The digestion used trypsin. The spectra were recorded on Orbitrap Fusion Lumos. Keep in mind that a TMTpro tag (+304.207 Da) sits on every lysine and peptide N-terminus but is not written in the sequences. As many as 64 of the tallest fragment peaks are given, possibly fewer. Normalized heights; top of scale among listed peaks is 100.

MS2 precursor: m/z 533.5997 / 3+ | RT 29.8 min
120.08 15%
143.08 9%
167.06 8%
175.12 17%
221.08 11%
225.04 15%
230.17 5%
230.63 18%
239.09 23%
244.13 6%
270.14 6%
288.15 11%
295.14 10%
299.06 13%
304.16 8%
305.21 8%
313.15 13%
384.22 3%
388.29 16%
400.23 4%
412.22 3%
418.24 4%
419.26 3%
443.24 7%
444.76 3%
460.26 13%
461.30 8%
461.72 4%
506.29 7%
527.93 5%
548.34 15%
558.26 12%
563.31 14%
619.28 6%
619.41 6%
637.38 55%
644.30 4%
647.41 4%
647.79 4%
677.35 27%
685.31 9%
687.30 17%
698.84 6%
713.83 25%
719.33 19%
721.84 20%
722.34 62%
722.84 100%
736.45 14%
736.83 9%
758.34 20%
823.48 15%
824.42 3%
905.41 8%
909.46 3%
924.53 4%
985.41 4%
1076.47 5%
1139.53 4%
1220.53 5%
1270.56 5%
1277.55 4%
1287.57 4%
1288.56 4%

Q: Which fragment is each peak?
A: 175.12 = y1 +R; 304.16 = y2 +E; 460.26 = y3 +R; 230.63 = y3^2; 288.15 = y4^2 +D; 461.72 = y7^2 +FAE; 619.28 = y11^2; 419.26 = b2 +GG; 506.29 = b3 +S; 563.31 = b4 +G; 677.35 = b5 +N; 824.42 = b6 +F; 1139.53 = b9 +AED; 443.24 = y3-NH3; 558.26 = y4-NH3; 687.30 = y5-NH3; 758.34 = y6-NH3; 905.41 = y7-NH3; 1076.47 = y9-NH3; 1220.53 = y11-NH3; 527.93 = parent-NH3^3; 120.08 = Imm-F; 305.21 = cleaved tag

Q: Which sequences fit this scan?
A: GGSGNFAEDRER
Confidence: 99%

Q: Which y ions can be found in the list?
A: y1, y2, y3, y4, y7 and y11.

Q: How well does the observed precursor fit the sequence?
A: theoretical_mz=533.5996; error=+0.2 ppm.

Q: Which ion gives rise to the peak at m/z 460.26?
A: The m/z 460.26 peak is y3, meaning the last 3 residues (RER), charge 1+.

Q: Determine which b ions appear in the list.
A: b2, b3, b4, b5, b6 and b9.